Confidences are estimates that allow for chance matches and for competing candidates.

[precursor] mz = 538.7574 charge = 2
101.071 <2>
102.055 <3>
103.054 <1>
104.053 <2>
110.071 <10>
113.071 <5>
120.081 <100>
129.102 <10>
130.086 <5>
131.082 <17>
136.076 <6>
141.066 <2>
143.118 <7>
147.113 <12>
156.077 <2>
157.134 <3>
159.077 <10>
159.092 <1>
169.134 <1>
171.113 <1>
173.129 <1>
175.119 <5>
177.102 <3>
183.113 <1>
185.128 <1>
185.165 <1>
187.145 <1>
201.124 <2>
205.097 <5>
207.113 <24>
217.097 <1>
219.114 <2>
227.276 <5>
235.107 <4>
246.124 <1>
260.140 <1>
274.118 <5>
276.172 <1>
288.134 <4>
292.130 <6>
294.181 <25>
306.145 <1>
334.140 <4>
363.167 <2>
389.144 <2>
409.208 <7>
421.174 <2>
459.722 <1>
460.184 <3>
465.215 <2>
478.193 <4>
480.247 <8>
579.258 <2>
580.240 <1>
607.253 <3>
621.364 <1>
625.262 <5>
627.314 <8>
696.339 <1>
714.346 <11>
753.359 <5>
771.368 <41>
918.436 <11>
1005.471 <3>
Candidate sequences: {"ASFGSFADFK": 0.99}
Mods: none; Theoretical neutral mass: 1075.4975 Da; Error: +2.6 ppm; Order not fixed by the main ion series: none
Peak annotations: immonium F at 120.081 | y1-18 at 129.102 | y1-17 at 130.086 | a2 at 131.082 | b2-18 at 141.066 | y1 at 147.113 | b2 at 159.077 | int FG-28 at 177.102 | int FG at 205.097 | int SF-28 at 207.113 | int SF-18 at 217.097 | int FA at 219.114 | int SF at 235.107 | int SFG-18 at 274.118 | y2-18 at 276.172 | b3-18 at 288.134 | int SFG at 292.130 | y2 at 294.181 | b3 at 306.145 | int FAD at 334.140 | b4 at 363.167 | y3 at 409.208 | int SFAD at 421.174 | y8^2+ at 459.722 | y4 at 480.247 | b6-18 at 579.258 | y5 at 627.314 | y6-18 at 696.339 | y6 at 714.346 | y7-18 at 753.359 | y7 at 771.368 | y8 at 918.436 | y9 at 1005.471

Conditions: Protease for the digest: trypsin. Fragmented using HCD.